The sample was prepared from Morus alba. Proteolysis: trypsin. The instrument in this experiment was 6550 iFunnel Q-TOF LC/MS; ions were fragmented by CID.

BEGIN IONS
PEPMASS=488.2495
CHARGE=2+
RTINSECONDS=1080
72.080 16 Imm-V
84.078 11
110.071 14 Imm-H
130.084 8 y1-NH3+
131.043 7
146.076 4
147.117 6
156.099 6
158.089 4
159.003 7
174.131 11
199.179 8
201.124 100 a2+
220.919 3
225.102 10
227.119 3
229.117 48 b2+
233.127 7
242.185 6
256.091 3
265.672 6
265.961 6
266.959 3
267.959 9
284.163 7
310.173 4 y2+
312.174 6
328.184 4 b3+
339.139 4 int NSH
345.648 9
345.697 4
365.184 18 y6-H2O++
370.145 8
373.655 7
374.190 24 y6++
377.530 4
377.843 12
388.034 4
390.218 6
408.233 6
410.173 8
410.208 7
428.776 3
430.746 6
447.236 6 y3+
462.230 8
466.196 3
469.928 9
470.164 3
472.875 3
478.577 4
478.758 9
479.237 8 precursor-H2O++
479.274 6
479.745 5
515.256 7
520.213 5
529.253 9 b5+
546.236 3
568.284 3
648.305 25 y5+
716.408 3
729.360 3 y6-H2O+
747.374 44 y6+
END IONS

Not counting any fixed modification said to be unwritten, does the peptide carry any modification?
No reportable modification.

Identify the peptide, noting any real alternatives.
DIVNSHYK (prob. 85%); or something unlisted (prob. 15%)

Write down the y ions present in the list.
y2, y3, y5 and y6.

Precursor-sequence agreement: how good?
Theory gives m/z 488.2483; the error is then +2.4 ppm.